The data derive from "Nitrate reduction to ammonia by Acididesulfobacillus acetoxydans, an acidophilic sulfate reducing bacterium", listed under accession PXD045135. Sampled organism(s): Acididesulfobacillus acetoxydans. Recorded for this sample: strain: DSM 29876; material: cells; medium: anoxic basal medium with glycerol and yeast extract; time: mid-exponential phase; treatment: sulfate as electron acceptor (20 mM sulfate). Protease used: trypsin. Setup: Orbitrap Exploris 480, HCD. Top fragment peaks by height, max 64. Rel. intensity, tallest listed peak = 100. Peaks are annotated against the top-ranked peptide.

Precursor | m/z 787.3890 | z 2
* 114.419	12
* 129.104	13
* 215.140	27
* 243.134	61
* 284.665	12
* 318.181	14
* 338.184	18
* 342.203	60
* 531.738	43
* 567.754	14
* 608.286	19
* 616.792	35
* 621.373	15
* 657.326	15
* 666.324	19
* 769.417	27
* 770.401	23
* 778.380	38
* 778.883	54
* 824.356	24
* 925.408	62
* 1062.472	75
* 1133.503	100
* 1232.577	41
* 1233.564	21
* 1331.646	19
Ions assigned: y9 (1133.50), y8 (1062.47), y7 (925.41), b2 (243.13), b3 (342.20), p-NH3^2+ (778.88), y8^2+ (531.74), y10 (1232.58), p-H2O^2+ (778.38), y10^2+ (616.79), a2 (215.14), y6 (824.36), y11 (1331.65), y10-NH3^2+ (608.29), y11^2+ (666.32), y2 (338.18), y11-H2O^2+ (657.33)
Call: ELVVAHTNENEYR
How sure: 0.99
Alternative assignments: none
Mods: none | Elemental formula: C67H104N20O24 | Theoretical neutral mass: 1572.7532 Da | Mass error: +6.5 ppm | Bonds covered: 7 of 12 | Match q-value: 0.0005 | Species: Acididesulfobacillus acetoxydans | Neutral mass: 1572.763 Da | Termini: one end was not made by the enzyme | Order not fixed by the main ion series: E1-L2, N8-E11, Y12-R13